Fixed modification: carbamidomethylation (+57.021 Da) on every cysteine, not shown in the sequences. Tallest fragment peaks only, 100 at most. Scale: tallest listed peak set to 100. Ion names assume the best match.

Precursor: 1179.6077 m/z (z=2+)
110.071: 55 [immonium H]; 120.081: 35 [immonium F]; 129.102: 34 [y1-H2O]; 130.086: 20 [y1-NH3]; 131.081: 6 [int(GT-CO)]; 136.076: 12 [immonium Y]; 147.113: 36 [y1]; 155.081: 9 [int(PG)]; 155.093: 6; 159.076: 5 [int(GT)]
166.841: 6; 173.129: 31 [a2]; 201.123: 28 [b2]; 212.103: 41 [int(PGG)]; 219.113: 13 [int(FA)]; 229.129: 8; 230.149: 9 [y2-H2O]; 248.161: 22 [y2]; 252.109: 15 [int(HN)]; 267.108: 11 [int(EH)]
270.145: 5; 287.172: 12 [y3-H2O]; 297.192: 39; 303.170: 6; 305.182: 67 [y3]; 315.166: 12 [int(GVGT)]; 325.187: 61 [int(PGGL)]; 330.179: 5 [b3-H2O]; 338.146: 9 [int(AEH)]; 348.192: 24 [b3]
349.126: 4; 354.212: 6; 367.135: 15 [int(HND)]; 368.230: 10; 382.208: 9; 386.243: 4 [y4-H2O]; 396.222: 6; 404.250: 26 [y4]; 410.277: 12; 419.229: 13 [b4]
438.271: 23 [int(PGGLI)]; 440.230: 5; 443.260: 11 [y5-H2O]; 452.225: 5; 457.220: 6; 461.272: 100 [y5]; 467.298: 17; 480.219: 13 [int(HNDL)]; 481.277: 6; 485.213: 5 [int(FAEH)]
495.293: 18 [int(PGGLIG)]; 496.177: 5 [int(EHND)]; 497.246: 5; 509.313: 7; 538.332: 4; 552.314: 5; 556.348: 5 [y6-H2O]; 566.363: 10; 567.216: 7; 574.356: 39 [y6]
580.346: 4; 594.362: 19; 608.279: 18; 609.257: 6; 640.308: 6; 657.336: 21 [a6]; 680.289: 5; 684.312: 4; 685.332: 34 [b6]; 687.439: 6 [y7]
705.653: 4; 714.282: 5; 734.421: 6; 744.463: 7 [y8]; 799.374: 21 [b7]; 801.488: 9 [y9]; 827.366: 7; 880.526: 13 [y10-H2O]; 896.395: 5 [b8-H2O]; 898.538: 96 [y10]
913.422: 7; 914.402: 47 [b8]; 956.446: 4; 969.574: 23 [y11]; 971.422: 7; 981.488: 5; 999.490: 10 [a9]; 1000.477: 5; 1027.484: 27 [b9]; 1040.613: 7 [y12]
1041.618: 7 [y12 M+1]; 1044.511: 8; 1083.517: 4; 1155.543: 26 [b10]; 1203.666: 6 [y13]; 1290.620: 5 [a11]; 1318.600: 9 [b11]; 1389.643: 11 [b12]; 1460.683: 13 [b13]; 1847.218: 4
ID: SLFAEHNDLQYAAPGGLIGVGTK
Confidence: 0.99
PTMs: none | Elemental formula: C106H164N28O33 | Calculated mass: 2357.2016 Da | Error: -0.3 ppm | Cleavages seen: 20 of 22 | Residues the ladder does not order: S1-L2, E5-H6

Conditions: Species sampled: Homo sapiens. Experimental condition: clinical group: histologically normal; time: adult; material: monocytes; extract: basic reversed-phase peptide fractionation; method: basic reversed-phase fractionation, LTQ Orbitrap Velos; fraction: 17. Peptide fragmentation: HCD.